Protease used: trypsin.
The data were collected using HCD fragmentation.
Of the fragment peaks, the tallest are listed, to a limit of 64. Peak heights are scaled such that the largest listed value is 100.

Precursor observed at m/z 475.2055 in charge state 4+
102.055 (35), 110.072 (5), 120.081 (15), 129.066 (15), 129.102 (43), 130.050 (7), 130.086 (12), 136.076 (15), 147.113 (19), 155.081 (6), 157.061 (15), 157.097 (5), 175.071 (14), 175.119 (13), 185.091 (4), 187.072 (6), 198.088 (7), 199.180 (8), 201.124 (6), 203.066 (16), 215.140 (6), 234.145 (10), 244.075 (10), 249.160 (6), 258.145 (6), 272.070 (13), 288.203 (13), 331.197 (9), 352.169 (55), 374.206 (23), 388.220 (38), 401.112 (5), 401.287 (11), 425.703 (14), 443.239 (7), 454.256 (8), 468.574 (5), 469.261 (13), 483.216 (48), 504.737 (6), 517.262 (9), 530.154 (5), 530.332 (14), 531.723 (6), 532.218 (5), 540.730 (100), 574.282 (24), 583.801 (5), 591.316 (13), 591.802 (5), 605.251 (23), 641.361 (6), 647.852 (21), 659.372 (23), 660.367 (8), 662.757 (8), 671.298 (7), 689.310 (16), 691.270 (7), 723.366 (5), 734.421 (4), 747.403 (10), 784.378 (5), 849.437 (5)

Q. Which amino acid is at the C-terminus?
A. Lysine, K.

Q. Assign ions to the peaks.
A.
147.113 y1+
234.145 y2+
331.197 y3+
388.220 y4+
517.262 y5+
574.282 y6+
689.310 y7+
352.169 b6++
425.703 b7++
483.216 b8++
540.730 b9++
605.251 b10++
691.270 b12++
129.102 y1-H2O+
130.086 y1-NH3+
157.097 y3-H2O++
671.298 y7-H2O+
531.723 b9-H2O++
532.218 b9-NH3++
155.081 GP internal
185.091 PS internal
187.072 GE internal
102.055 Imm-E
120.081 Imm-F

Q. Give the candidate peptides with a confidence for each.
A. RRSGMDFDDEDGEGPSK
Chance of being right: 99%

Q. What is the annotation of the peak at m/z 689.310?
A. You are looking at y7+ at m/z 689.310, which corresponds to the last 7 residues (DGEGPSK), charge 1+.